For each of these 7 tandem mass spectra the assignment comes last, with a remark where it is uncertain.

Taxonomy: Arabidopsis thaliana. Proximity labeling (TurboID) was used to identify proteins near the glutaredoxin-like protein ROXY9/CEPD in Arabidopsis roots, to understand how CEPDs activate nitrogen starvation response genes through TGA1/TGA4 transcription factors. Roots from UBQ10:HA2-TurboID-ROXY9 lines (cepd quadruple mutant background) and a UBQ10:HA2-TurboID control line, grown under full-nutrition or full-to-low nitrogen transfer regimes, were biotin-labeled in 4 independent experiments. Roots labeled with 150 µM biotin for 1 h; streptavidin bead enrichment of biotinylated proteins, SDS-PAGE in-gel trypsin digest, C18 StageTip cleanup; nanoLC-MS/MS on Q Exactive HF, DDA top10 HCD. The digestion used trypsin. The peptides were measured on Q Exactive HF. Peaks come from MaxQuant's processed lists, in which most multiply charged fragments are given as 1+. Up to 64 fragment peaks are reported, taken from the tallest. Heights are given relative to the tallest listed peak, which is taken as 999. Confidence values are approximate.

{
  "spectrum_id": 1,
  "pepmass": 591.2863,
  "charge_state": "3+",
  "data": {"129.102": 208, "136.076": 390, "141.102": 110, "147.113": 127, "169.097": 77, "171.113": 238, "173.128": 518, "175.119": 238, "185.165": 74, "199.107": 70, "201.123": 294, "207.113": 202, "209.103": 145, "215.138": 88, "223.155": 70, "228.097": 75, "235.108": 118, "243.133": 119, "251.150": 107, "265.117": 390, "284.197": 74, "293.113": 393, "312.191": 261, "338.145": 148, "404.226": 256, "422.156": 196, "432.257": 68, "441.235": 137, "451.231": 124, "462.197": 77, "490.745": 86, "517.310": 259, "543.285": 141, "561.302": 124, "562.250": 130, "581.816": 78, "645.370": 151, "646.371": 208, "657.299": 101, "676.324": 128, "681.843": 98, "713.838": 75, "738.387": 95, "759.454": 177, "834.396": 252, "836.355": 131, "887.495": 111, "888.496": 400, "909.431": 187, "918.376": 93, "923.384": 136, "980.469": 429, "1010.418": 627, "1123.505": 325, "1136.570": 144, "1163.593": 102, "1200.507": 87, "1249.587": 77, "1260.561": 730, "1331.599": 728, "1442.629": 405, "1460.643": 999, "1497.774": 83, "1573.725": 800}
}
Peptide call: (fo)-GILEAHLSSC(cam)DEKER (0.85); alternatively anything else (0.15)
Matched peaks:
m/z 171.113: a2
m/z 173.128: internal LS-28
m/z 175.119: y1
m/z 199.107: b2
m/z 201.123: internal LS
m/z 209.103: internal AH
m/z 215.138: internal LE-28
m/z 223.155: internal HL-28
m/z 243.133: internal LE
m/z 251.150: internal HL
m/z 284.197: a3
m/z 312.191: b3
m/z 338.145: internal EAH
m/z 432.257: y3
m/z 441.235: b4
m/z 451.231: internal LEAH
m/z 462.197: y7^2
m/z 543.285: y4-18
m/z 561.302: y4
m/z 562.250: y9^2
m/z 657.299: y11-18^2
m/z 676.324: y5
m/z 836.355: y6
m/z 923.384: y7
m/z 1010.418: y8
m/z 1123.505: y9
m/z 1260.561: y10
m/z 1331.599: y11
m/z 1442.629: y12-18
m/z 1460.643: y12
m/z 1573.725: y13

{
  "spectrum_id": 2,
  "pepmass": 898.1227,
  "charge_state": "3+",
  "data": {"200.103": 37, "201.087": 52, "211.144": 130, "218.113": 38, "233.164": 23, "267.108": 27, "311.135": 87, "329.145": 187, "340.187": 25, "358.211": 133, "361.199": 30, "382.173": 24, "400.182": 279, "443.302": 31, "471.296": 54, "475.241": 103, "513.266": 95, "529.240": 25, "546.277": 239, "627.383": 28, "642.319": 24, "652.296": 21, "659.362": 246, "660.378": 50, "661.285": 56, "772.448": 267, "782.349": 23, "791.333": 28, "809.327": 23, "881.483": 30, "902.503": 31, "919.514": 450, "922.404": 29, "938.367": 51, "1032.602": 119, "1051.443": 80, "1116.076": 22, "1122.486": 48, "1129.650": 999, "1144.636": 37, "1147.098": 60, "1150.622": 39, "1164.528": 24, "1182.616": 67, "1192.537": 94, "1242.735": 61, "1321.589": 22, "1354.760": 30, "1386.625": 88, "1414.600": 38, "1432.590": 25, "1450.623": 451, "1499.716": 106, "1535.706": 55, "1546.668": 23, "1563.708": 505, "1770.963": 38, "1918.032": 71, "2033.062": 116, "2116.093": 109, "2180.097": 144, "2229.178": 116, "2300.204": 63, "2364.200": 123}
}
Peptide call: (fo)-TAQALM(ox)DFNREELPLFILANWR (0.60); alternatively T(fo)AQALM(ox)DFNREELPLFILANWR (0.25); alternatively anything else (0.15)
Localization is not certain.
Matched peaks for the first candidate:
m/z 200.103: internal AQ
m/z 201.087: b2
m/z 211.144: internal LP
m/z 311.135: b3-18
m/z 329.145: b3
m/z 340.187: internal ELP
m/z 358.211: internal PLF
m/z 361.199: y2
m/z 382.173: b4-18
m/z 400.182: b4
m/z 471.296: internal LPLF
m/z 475.241: y3
m/z 513.266: b5
m/z 529.240: internal NREE
m/z 546.277: y4
m/z 652.296: b11-18^2
m/z 659.362: y5
m/z 772.448: y6
m/z 919.514: y7
m/z 922.404: b8
m/z 1032.602: y8
m/z 1129.650: y9
m/z 1147.098: y18^2
m/z 1182.616: y19^2
m/z 1192.537: b10
m/z 1242.735: y10
m/z 1321.589: b11
m/z 1354.760: y11-17
m/z 1386.625: b12-64
m/z 1450.623: b12
m/z 1499.716: b13-64
m/z 1535.706: a13
m/z 1546.668: b13-17
m/z 1563.708: b13
m/z 1770.963: y14
m/z 1918.032: y15
m/z 2033.062: y16
m/z 2116.093: y17-64
m/z 2180.097: y17
m/z 2229.178: y18-64
m/z 2300.204: y19-64
m/z 2364.200: y19

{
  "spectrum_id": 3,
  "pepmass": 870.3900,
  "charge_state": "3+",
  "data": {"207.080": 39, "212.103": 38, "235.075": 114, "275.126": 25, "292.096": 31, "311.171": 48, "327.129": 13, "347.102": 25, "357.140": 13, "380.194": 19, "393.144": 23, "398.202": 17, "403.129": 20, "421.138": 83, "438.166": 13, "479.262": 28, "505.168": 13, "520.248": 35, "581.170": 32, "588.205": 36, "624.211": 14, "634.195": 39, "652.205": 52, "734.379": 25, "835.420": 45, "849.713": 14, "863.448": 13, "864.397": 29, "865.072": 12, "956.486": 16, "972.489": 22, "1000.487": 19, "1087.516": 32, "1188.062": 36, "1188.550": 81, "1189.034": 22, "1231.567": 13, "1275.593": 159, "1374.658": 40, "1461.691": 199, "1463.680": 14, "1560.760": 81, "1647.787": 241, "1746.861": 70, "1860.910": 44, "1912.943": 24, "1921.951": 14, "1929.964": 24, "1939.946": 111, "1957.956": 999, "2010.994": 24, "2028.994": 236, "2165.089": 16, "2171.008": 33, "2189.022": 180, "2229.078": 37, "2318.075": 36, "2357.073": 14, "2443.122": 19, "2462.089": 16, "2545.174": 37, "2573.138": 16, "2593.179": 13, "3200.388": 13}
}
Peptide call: M(ox)SGEC(cam)APNVSVSVSTS(fo)HTTISGGGSR (0.85); alternatively anything else (0.15)
Matched peaks:
m/z 207.080: a2
m/z 212.103: internal PN
m/z 235.075: b2
m/z 292.096: b3
m/z 311.171: internal PNV
m/z 347.102: internal GEC(cam)
m/z 357.140: b4-64
m/z 393.144: a4
m/z 398.202: internal PNVS
m/z 403.129: b4-18
m/z 421.138: b4
m/z 520.248: y6
m/z 581.170: b5
m/z 588.205: b6-64
m/z 624.211: a6
m/z 634.195: b6-18
m/z 652.205: b6
m/z 734.379: y8
m/z 835.420: y9
m/z 972.489: y10
m/z 1087.516: y11
m/z 1188.550: y12
m/z 1231.567: y25^2
m/z 1275.593: y13
m/z 1374.658: y14
m/z 1461.691: y15
m/z 1560.760: y16
m/z 1647.787: y17
m/z 1746.861: y18
m/z 1860.910: y19
m/z 1939.946: y20-18
m/z 1957.956: y20
m/z 2010.994: y21-18
m/z 2028.994: y21
m/z 2171.008: y22-18
m/z 2189.022: y22
m/z 2318.075: y23
m/z 2357.073: y24-18

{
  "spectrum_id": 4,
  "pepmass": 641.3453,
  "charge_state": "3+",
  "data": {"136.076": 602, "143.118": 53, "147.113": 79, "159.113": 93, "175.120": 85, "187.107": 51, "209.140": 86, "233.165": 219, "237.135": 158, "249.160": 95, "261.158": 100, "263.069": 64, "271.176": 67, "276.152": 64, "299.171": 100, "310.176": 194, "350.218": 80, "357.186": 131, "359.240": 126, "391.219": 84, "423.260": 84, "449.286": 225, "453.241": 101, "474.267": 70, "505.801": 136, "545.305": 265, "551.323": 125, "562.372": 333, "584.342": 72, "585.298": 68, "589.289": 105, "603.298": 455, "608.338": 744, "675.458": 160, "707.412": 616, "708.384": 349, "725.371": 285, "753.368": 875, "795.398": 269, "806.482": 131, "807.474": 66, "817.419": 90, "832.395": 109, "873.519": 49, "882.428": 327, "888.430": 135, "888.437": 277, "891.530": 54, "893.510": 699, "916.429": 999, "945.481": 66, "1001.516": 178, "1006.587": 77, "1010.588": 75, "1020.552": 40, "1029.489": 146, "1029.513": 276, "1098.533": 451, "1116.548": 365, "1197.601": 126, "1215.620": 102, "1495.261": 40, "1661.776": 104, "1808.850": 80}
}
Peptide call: AERPPW(ox)YLSVVGGALYK (0.70); alternatively anything else (0.30)
Matched peaks:
m/z 136.076: immonium Y
m/z 147.113: y1
m/z 159.113: internal SV-28
m/z 187.107: internal SV
m/z 276.152: b5^2
m/z 299.171: internal GGAL
m/z 310.176: y2
m/z 357.186: b3
m/z 423.260: y3
m/z 551.323: y5
m/z 608.338: y6
m/z 707.412: y7
m/z 725.371: a6
m/z 753.368: b6
m/z 806.482: y8
m/z 888.437: a7
m/z 893.510: y9
m/z 916.429: b7
m/z 1001.516: a8
m/z 1006.587: y10
m/z 1029.513: b8
m/z 1098.533: b9-18
m/z 1116.548: b9
m/z 1197.601: b10-18
m/z 1215.620: b10

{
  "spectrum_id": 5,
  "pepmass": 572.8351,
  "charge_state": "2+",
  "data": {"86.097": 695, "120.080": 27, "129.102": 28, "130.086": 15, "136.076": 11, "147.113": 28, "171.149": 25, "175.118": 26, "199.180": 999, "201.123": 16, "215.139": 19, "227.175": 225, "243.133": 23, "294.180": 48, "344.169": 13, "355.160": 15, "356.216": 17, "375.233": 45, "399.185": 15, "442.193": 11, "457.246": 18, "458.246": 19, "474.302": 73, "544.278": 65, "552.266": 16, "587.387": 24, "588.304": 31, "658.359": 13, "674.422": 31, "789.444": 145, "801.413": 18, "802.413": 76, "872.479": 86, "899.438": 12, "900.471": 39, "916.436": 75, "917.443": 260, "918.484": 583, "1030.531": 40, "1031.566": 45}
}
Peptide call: LIES(fo)SIVSIR (0.85); alternatively anything else (0.15)
Matched peaks:
m/z 86.097: immonium L/I
m/z 175.118: y1
m/z 199.180: a2
m/z 201.123: internal SI
m/z 215.139: internal IE-28
m/z 227.175: b2
m/z 243.133: internal IE
m/z 356.216: b3
m/z 375.233: y3
m/z 474.302: y4
m/z 587.387: y5
m/z 674.422: y6
m/z 789.444: y7
m/z 900.471: y8-18
m/z 918.484: y8
m/z 1031.566: y9

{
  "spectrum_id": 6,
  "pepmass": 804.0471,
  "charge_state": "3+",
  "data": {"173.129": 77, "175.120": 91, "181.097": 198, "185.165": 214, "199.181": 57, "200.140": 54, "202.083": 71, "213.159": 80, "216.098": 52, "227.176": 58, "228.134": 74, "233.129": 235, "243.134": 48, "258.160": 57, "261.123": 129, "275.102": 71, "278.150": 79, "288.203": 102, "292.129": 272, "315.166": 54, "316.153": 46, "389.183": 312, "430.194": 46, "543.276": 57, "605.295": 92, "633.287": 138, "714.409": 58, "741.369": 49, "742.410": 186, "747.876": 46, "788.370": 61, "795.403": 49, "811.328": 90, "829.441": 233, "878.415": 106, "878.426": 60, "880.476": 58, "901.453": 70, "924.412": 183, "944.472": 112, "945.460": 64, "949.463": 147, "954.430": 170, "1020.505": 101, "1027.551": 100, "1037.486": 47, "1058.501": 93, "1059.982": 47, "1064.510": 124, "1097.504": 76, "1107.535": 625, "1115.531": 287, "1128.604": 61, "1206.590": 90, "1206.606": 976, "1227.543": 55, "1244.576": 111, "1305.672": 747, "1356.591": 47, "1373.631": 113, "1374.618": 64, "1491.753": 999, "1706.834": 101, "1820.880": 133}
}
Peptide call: YQPDGSYLIEEGNDSPS(fo)LELR (0.75); alternatively YQPDGSYLIEEGNDS(fo)PSLELR (0.05); alternatively anything else (0.20)
Localization is not certain.
Matched peaks for the first candidate:
m/z 175.120: y1
m/z 275.102: b2-17
m/z 288.203: y2
m/z 292.129: b2
m/z 389.183: b3
m/z 633.287: internal PDGSYL
m/z 742.410: y6
m/z 811.328: b7
m/z 829.441: y7
m/z 924.412: b8
m/z 944.472: y8
m/z 1037.486: b9
m/z 1058.501: y9
m/z 1059.982: y19^2
m/z 1115.531: y10
m/z 1227.543: y11-17
m/z 1244.576: y11
m/z 1356.591: y12-17
m/z 1373.631: y12

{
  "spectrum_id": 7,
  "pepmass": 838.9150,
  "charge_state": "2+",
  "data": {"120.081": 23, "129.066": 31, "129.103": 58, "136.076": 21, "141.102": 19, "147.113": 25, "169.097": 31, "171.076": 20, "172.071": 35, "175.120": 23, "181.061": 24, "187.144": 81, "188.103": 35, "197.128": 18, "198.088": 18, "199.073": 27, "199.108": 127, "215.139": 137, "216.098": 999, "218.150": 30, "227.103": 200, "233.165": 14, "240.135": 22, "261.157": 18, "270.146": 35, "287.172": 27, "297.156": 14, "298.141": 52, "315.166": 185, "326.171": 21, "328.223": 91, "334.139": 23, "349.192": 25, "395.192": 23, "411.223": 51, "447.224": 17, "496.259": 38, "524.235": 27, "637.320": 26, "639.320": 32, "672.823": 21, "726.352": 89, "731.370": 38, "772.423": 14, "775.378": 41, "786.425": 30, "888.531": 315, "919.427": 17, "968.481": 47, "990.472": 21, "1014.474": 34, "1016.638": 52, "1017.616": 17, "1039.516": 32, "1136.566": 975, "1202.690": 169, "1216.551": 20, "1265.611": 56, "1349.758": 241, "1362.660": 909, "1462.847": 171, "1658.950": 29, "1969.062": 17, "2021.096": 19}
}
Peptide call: TNVPEPAELSE(me)FMAK (0.90)
Matched peaks:
m/z 120.081: immonium F
m/z 129.103: y1-18
m/z 141.102: internal PA-28
m/z 147.113: y1
m/z 169.097: internal PA
m/z 188.103: a2
m/z 197.128: internal VP
m/z 198.088: b2-18
m/z 199.073: b2-17
m/z 199.108: internal PE-28
m/z 216.098: b2
m/z 218.150: y2
m/z 227.103: internal PE
m/z 287.172: a3
m/z 297.156: b3-18
m/z 298.141: b3-17
m/z 315.166: b3
m/z 326.171: internal VPE
m/z 349.192: y3
m/z 395.192: b4-17
m/z 411.223: internal PAEL
m/z 496.259: y4
m/z 524.235: b5-17
m/z 637.320: internal PEPAEL
m/z 639.320: y5
m/z 672.823: y12-18^2
m/z 726.352: y6
m/z 731.370: y13^2
m/z 968.481: y8
m/z 1039.516: y9
m/z 1136.566: y10
m/z 1265.611: y11
m/z 1362.660: y12